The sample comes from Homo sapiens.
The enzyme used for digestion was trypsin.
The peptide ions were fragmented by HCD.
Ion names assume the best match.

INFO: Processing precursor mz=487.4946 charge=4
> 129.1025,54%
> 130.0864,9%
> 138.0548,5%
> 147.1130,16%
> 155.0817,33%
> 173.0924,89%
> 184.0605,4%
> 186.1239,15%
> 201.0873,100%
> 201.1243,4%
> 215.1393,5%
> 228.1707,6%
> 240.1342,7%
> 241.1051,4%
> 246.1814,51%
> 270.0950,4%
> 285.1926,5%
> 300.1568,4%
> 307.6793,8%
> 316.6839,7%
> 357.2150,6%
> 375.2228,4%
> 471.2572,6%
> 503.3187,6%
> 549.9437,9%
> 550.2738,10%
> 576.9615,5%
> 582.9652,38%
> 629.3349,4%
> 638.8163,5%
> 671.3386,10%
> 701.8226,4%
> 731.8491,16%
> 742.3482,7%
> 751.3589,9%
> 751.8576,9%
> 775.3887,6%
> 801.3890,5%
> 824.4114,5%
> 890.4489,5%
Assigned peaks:
201.0873	b2
173.0924	a2
129.1025	y1-H2O
246.1814	y2
582.9652	y15+++
147.1130	y1
731.8491	y12++
186.1239	int GK
671.3386	b7
550.2738	y14+++ 13C
549.9437	y14+++
130.0864	y1-NH3
307.6793	y5-H2O++
316.6839	y5++
357.2150	y3-H2O
228.1707	y2-H2O
503.3187	y4
890.4489	y7
638.8163	y10++
285.1926	int VGK
824.4114	y14++
300.1568	b3
375.2228	y3
Possible peptides:
1) AEVGKGEQ[+0.9840]KEEEEKEVK (confidence 0.99)
Mods: deamidation on Q8 | Formula: C81H135N21O34 | Monoisotopic mass: 1945.9480 Da | Precursor error: +0.6 ppm | Intensity explained: 80% | Backbone bonds with an ion: 10 of 16 | Protein: Neurofilament medium polypeptide (NEFM, P07197) | Position in protein: 694-710 | Taxon: Homo sapiens | Observed mass: 1945.949 Da | Residues the ladder does not order: A1-E2, G4-K5, G6-E7, Q8-E10